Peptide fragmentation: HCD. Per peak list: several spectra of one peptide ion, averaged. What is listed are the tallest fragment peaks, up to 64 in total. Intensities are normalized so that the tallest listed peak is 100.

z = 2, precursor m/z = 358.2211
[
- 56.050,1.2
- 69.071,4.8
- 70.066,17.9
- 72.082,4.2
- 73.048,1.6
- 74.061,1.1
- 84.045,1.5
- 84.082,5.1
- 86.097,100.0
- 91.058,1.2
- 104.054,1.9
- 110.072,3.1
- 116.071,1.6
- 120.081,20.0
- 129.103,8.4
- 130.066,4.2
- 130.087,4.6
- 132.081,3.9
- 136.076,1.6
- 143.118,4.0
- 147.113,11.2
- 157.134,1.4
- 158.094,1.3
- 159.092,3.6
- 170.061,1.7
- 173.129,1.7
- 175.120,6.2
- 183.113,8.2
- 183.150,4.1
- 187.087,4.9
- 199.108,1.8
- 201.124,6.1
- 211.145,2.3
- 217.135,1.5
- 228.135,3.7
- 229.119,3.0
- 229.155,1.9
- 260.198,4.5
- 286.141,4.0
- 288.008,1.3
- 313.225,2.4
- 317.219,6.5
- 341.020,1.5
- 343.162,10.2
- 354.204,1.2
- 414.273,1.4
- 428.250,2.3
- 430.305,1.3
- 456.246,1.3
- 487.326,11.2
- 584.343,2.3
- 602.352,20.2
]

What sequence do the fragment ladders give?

Precursor m/z = 358.2211, charge = 2+, neutral mass = 714.428 Da.

y ladder from the C-terminus, baseline water + proton = 19.018:
y1 147.113: +128.095 = K
y2 260.198: +113.085 = L/I
y3 317.219: +57.021 = G
y4 430.305: +113.086 = L/I
y5 487.326: +57.021 = G
y6 602.352: +115.026 = D
From the end of the y ladder to the whole peptide (MH+): 113.08 = L/I

Here is the b series, read from the N-terminus and starting from a proton (1.007):
b2 229.119: +228.112 = possibly D + L/I, or E + V, or M + P (order not shown)
b3 286.141: +57.022 = G
b5 456.246: +170.105 = possibly A + V, or G + L/I (order not shown)
Last b ion to MH+ minus water: 241.18 = possibly K + L/I (order not shown)

The peptide in the match is IDGLGIK, at 714.428 Da by calculation. These steps cannot tell L from I.

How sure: 0.99
Ion assignments: 84.08 imm(K-NH3); 86.10 imm(L/I); 129.10 y1-H2O; 130.09 y1-NH3; 147.11 y1; 201.12 a2; 228.14 internal-GLG; 229.12 b2; 260.20 y2; 286.14 b3; 317.22 y3; 343.16 internal-DGLG; 428.25 a5; 430.31 y4; 456.25 b5; 487.33 y5; 584.34 y6-H2O; 602.35 y6